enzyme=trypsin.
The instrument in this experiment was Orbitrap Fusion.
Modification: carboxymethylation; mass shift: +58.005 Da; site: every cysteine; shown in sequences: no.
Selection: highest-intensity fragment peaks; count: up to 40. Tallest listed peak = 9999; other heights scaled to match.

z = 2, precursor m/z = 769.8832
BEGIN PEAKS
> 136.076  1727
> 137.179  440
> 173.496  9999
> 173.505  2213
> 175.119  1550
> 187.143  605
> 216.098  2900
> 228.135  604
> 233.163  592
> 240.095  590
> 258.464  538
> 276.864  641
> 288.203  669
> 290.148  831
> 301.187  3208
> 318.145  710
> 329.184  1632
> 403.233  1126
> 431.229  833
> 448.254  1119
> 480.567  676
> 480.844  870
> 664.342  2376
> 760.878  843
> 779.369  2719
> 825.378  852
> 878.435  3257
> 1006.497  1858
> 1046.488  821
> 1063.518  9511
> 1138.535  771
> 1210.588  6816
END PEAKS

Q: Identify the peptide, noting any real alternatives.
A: TGGLFGQVDNFLDR (0.99)

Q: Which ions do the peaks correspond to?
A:
- 175.119: y1+
- 216.098: b3+
- 228.135: int(QV)
- 290.148: y2+
- 301.187: a4+
- 329.184: b4+
- 403.233: y3+
- 664.342: y5+
- 760.878: p-H2O++
- 779.369: y6+
- 878.435: y7+
- 1006.497: y8+
- 1046.488: y9-NH3+
- 1063.518: y9+
- 1210.588: y10+

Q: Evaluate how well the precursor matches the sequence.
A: Against the calculated m/z of 769.8835, the error is -0.4 ppm.